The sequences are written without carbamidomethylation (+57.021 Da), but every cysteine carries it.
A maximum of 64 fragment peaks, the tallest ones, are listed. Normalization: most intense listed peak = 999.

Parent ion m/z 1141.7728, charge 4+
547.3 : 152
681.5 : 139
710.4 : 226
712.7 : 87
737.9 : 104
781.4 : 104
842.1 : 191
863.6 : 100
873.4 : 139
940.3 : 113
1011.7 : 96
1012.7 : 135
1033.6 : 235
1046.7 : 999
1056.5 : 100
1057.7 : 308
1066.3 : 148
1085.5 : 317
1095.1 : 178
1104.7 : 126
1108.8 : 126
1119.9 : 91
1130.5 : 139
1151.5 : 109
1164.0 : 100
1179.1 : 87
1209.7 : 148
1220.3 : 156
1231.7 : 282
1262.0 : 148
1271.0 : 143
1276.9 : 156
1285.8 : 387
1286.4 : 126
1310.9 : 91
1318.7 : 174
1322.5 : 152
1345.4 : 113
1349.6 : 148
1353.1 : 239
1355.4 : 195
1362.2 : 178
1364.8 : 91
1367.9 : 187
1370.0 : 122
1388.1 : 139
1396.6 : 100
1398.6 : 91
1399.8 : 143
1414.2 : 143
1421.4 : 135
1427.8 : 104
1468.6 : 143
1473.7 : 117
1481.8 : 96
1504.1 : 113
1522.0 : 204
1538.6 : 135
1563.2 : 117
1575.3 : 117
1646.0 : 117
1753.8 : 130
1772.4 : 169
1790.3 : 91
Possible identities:
1. VSDTVVEPYNTTLSVHQLVENSDESMCIDNEALYDICFR with an M+1 precursor, probability 45%
Neutral mass: 4563.062 Da (M+1 peak)
Labelled peaks: 710.4 y5; 873.4 y6 +Y; 1057.7 y8 +AL; 1104.7 b10; 1164.0 b21^2+; 1753.8 b31^2+; 1398.6 y11-17

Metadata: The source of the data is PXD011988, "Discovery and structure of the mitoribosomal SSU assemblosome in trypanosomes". Organism(s): Trypanosoma brucei brucei TREU927. Sample details: strain: TREU927; material: affinity-purified mitoribosomal small subunit assembly intermediate. Digest: trypsin. The experiment used LTQ Orbitrap Elite as its mass spectrometer. MS2 resolution: low (0.5 m/z tolerance).